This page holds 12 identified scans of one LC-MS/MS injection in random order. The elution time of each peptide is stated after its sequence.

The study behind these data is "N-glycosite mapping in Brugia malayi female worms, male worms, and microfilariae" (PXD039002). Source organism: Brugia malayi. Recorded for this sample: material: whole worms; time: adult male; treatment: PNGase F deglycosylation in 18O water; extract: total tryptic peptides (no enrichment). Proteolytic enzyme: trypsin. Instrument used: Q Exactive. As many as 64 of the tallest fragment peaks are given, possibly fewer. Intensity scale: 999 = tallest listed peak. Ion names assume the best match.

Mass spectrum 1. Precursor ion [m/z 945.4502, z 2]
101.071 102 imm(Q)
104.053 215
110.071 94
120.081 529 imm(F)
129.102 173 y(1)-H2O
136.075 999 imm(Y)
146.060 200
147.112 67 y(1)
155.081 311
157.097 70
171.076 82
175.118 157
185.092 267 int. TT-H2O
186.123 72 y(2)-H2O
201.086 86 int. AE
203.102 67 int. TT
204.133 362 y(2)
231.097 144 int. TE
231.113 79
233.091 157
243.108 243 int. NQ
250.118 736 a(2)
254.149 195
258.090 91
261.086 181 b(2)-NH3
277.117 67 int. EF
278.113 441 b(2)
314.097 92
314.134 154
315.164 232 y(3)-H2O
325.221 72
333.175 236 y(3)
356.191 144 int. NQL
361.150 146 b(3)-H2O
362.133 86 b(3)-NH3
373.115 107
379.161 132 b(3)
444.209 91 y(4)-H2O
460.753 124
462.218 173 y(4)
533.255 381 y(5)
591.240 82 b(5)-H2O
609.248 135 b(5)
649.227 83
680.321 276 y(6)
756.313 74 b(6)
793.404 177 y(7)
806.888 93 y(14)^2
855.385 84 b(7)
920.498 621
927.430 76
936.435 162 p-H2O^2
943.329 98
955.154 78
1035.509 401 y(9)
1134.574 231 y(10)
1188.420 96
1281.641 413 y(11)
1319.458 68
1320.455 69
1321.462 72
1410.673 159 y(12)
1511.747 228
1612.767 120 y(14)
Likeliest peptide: NYTTEFVNQLFAEEGK
Probability: 99%
Eluted at 155.6 min

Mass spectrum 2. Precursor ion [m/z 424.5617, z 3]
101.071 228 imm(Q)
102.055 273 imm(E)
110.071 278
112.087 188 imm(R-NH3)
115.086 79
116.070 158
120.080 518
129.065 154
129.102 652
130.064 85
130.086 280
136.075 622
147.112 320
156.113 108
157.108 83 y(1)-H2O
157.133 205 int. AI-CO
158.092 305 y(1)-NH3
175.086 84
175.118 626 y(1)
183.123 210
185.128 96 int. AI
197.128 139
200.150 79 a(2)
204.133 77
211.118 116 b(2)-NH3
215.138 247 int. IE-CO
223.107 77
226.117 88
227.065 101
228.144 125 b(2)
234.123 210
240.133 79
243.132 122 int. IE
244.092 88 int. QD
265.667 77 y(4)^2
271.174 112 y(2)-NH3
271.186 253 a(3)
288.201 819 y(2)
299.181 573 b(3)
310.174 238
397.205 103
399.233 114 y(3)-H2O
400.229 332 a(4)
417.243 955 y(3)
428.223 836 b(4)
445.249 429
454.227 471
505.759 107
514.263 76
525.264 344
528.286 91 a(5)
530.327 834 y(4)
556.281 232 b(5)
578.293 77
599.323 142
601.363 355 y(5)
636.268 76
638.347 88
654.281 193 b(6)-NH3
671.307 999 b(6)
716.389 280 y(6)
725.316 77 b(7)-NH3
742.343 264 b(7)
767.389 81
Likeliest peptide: RAAEQDAIELR
Probability: 99%
Looks chimeric with: NFDKELAGSYK [z=3] - y(1) 147.112, y(2) 310.174, y(3) 397.205, y(4) 454.227, y(5) 525.264, y(6) 638.347, y(7) 767.389
Eluted at 135.0 min

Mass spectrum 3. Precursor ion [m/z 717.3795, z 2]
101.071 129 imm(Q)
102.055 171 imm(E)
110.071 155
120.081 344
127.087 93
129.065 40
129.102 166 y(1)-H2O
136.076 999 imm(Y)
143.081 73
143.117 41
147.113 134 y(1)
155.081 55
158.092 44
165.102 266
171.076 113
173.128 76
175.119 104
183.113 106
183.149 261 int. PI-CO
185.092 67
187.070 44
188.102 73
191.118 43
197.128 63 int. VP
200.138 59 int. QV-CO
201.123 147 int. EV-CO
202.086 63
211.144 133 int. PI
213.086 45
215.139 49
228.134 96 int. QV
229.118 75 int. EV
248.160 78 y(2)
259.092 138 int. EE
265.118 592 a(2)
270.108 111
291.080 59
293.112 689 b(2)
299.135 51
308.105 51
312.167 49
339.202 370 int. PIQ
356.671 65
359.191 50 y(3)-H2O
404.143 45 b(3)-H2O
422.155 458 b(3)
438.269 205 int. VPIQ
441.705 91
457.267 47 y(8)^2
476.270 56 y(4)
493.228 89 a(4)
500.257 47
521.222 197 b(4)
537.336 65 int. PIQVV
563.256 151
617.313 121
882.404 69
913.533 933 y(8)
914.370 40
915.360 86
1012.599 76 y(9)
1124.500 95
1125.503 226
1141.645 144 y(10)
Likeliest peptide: YEEVPIQVVETK
Probability: 99%
Eluted at 124.9 min

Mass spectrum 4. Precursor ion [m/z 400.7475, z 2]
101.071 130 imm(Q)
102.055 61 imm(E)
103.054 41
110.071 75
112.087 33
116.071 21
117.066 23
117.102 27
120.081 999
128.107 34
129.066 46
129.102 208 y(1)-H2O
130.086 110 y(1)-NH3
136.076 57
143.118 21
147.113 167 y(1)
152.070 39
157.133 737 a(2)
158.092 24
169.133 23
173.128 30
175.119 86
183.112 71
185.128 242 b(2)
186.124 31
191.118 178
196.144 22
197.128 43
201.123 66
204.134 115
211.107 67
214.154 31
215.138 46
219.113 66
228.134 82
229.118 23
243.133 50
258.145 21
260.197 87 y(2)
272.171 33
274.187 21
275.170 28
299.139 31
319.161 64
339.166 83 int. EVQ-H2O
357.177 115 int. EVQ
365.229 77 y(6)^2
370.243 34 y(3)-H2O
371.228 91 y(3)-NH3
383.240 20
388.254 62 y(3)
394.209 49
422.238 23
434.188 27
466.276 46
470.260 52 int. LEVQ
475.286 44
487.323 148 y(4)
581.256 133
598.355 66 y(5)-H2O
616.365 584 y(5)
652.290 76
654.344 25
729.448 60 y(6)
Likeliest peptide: ALEVQIK
Probability: 99%
Eluted at 118.9 min

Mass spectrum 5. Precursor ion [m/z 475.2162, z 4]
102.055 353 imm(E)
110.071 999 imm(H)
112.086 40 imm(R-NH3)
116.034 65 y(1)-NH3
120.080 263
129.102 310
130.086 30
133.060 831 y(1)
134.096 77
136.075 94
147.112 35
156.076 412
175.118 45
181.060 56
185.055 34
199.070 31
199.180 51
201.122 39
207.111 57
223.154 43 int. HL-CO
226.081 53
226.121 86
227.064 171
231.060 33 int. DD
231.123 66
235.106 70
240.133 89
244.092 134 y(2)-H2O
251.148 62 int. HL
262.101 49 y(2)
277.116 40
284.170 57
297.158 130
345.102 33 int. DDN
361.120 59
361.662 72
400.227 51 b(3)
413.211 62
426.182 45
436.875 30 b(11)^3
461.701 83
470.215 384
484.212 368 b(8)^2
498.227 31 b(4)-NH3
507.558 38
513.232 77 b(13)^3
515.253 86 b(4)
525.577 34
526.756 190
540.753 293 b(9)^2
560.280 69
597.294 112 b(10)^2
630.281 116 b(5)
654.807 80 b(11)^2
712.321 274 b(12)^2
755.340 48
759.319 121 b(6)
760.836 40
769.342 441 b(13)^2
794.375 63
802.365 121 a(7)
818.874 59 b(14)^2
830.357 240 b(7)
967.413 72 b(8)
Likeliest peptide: RKDDDEAHLIDDNVEN
Probability: 99%
Eluted at 140.7 min

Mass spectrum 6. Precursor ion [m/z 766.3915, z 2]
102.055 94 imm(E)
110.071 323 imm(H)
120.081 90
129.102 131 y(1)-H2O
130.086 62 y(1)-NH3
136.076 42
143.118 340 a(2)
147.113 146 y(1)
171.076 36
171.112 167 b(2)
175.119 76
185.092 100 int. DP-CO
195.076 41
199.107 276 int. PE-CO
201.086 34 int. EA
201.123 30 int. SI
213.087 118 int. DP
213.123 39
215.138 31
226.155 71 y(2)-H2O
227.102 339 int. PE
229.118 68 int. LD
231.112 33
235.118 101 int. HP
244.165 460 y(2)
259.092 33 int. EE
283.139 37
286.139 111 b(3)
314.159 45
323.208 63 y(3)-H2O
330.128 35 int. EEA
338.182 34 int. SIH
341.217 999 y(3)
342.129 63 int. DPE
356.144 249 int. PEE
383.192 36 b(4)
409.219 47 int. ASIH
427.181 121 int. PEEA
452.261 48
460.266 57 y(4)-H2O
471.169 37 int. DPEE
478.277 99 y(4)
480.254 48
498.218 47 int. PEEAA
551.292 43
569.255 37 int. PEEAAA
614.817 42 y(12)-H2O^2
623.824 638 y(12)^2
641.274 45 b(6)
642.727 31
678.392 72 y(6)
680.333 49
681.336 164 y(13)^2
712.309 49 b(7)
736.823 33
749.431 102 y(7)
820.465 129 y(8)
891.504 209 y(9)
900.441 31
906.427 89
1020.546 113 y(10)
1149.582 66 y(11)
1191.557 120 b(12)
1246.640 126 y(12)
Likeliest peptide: GLDPEEAAASIHPPK
Probability: 99%
Eluted at 138.0 min

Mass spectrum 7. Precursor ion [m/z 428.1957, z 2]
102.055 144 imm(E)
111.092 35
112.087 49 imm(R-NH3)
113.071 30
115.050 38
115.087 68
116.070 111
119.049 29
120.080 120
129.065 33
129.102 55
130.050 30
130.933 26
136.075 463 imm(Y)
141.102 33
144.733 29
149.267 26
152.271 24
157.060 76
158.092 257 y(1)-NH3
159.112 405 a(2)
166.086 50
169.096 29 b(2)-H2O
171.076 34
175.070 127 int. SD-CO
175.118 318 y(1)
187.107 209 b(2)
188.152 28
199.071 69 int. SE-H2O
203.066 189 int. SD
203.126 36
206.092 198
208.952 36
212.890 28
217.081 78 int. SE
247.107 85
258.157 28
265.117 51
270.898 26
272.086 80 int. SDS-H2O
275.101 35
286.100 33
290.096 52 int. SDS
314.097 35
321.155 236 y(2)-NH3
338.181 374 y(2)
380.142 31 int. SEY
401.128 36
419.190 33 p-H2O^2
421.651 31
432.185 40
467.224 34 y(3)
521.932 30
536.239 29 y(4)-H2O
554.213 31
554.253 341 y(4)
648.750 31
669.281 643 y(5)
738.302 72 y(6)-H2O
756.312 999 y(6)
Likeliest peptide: VSDSEYR
Probability: 99%
Eluted at 19.3 min

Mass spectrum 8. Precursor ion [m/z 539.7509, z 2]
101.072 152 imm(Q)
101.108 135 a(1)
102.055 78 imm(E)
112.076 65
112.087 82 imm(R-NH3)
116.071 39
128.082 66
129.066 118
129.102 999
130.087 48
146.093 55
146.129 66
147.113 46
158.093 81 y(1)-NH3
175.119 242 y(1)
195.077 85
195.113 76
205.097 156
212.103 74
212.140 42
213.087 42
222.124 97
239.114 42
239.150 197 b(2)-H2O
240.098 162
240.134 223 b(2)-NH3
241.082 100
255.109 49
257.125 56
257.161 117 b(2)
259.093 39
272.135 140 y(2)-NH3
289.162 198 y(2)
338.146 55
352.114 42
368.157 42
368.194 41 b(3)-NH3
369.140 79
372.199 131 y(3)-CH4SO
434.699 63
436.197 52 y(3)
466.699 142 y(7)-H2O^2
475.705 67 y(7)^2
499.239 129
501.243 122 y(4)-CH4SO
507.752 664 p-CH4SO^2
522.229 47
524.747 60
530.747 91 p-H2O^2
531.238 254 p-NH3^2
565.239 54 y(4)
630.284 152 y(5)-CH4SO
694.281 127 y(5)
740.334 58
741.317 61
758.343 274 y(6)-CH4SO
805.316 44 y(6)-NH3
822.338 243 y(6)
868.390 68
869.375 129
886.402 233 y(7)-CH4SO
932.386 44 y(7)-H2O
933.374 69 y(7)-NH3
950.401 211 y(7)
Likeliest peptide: KQQEEM[Oxidation]NR
Probability: 99%
Eluted at 9.8 min

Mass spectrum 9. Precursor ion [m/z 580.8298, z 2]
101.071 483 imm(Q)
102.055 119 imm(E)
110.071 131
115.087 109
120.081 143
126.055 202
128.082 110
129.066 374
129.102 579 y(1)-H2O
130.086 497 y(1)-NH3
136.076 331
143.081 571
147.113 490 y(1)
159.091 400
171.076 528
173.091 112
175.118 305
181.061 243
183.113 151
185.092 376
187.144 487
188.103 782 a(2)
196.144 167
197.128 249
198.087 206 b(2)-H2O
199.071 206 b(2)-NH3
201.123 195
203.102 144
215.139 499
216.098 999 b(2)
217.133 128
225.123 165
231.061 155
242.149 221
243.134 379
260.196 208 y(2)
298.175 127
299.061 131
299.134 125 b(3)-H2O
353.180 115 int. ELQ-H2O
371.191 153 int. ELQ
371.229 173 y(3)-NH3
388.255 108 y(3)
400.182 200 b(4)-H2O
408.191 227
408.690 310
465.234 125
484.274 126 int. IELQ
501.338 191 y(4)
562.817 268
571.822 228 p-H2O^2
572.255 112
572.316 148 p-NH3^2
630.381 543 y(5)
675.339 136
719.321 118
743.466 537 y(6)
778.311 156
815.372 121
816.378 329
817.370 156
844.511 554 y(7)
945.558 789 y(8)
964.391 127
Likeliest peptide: NTTTIELQIK
Probability: 99%
Eluted at 123.8 min

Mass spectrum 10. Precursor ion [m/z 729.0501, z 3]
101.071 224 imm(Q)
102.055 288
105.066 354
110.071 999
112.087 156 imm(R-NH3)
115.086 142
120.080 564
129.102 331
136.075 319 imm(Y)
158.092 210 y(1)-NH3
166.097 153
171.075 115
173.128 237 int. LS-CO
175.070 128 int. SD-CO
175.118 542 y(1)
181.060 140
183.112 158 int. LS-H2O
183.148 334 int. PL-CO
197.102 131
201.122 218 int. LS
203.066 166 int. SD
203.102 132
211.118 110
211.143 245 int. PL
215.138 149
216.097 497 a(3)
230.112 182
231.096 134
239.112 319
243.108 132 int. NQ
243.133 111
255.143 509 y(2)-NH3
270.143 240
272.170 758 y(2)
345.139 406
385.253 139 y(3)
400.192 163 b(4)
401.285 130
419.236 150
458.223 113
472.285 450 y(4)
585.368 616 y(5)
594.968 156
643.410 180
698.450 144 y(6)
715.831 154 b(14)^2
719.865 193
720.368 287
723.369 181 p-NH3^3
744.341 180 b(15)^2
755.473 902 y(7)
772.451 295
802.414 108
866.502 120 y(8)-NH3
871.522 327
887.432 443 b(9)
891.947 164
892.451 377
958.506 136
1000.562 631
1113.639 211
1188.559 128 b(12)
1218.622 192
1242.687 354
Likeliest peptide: ADGRPLGYGVSDNQGILSIPR
Probability: 99%
Eluted at 150.2 min

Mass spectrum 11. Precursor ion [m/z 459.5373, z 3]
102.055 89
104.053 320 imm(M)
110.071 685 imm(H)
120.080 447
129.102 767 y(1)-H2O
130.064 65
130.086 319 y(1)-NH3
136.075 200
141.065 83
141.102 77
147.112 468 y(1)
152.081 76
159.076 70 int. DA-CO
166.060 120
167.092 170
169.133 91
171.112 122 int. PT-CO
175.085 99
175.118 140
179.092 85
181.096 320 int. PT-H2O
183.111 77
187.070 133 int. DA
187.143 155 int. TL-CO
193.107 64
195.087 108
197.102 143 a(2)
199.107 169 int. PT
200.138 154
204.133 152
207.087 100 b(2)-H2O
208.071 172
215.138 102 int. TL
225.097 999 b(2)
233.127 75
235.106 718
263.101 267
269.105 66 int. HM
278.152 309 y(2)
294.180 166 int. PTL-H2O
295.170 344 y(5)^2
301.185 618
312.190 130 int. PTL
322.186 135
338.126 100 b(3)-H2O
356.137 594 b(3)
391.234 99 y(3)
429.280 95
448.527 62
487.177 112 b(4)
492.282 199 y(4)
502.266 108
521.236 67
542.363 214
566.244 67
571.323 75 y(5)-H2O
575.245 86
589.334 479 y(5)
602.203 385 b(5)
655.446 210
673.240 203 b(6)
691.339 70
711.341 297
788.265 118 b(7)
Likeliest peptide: SHMMDADPTLMK
Probability: 99%
Looks chimeric with: DFILKPGK [z=2] - y(2) 204.133, b(2) 263.101, y(3) 301.185, y(4) 429.280, y(5) 542.363, y(6) 655.446
Eluted at 139.9 min

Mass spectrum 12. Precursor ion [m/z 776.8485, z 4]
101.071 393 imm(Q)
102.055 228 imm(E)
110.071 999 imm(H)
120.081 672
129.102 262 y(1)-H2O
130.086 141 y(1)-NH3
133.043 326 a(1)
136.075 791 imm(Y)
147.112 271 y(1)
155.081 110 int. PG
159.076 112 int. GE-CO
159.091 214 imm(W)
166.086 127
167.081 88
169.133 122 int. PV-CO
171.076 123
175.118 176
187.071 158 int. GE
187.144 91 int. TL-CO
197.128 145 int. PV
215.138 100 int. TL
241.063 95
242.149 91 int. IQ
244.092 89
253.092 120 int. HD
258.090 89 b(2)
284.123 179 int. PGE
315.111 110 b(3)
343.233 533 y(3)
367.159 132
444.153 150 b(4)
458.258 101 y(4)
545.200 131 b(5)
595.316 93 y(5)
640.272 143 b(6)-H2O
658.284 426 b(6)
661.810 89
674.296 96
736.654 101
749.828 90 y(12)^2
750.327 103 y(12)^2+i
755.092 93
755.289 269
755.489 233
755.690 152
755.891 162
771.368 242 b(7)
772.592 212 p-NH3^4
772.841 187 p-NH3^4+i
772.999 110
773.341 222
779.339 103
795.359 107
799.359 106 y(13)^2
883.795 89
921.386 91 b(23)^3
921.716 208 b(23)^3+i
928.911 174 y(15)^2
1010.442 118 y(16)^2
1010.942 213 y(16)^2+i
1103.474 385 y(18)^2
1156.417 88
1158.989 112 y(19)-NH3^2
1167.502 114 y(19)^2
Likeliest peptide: C[Carbamidomethyl]PGETLIQGEYC[Carbamidomethyl]VVHC[Carbamidomethyl]AEGYWHDPVK
Probability: 99%
Eluted at 162.8 min